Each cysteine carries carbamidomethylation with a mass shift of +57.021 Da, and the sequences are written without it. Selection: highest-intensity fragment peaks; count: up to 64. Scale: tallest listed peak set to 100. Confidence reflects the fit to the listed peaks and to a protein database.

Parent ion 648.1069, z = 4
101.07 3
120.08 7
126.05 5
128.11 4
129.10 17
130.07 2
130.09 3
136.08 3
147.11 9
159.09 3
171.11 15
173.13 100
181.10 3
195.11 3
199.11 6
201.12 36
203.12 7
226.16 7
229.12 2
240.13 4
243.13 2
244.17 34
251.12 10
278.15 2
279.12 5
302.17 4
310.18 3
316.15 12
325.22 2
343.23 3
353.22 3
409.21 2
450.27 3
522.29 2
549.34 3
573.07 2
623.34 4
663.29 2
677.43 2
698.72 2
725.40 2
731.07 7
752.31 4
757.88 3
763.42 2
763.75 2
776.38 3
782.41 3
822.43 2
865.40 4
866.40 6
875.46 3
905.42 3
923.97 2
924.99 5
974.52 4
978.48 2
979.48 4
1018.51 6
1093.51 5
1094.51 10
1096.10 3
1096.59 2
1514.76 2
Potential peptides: {"TVTPPPAALVKPGTTHTYEWVVPK": "90%"}
Monoisotopic mass: 2588.4003 Da
Precursor mass error: -0.7 ppm
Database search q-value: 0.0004
Protein: ferroxidase (cp, A0A1S3KL83)
Protein's organism: Salmo salar
Observed mass: 2588.398 Da
Stretches of unproven order: T1-V2, P6-K11, P12-V21
Peaks accounted for:
101.07 3 ?
120.08 7 ?
126.05 5 ?
128.11 4 ?
129.10 17 y1-18
130.07 2 ?
130.09 3 y1-17
136.08 3 imm(Y)
147.11 9 y1
159.09 3 imm(W)
171.11 15 TP-28 internal
173.13 100 a2
181.10 3 TP-18 internal
195.11 3 PP internal
199.11 6 TP internal
201.12 36 b2
203.12 7 ?
226.16 7 y2-18
229.12 2 ?
240.13 4 PAA internal
243.13 2 ?
244.17 34 y2
251.12 10 ?
278.15 2 ?
279.12 5 ?
302.17 4 b3
310.18 3 ?
316.15 12 ?
325.22 2 y3-18
343.23 3 y3
353.22 3 PAAL internal
409.21 2 ?
450.27 3 PPAAL internal
522.29 2 ?
549.34 3 PPAALV internal
573.07 2 ?
623.34 4 ?
663.29 2 ?
677.43 2 ?
698.72 2 y19^3+
725.40 2 ?
731.07 7 y20^3+
752.31 4 ?
757.88 3 y13^2+
763.42 2 y21^3+
763.75 2 ?
776.38 3 ?
782.41 3 ?
822.43 2 ?
865.40 4 ?
866.40 6 ?
875.46 3 ?
905.42 3 ?
923.97 2 ?
924.99 5 ?
974.52 4 ?
978.48 2 ?
979.48 4 ?
1018.51 6 ?
1093.51 5 ?
1094.51 10 ?
1096.10 3 y20^2+
1096.59 2 ?
1514.76 2 y13

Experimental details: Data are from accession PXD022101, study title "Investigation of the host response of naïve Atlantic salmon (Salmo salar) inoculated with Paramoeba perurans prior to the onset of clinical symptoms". Sample: Salmo salar. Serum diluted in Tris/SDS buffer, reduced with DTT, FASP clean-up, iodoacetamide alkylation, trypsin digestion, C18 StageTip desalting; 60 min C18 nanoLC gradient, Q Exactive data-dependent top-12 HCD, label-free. The sample: material: blood serum. The proteins were cleaved with trypsin. How were the spectra acquired? On Q Exactive, using HCD.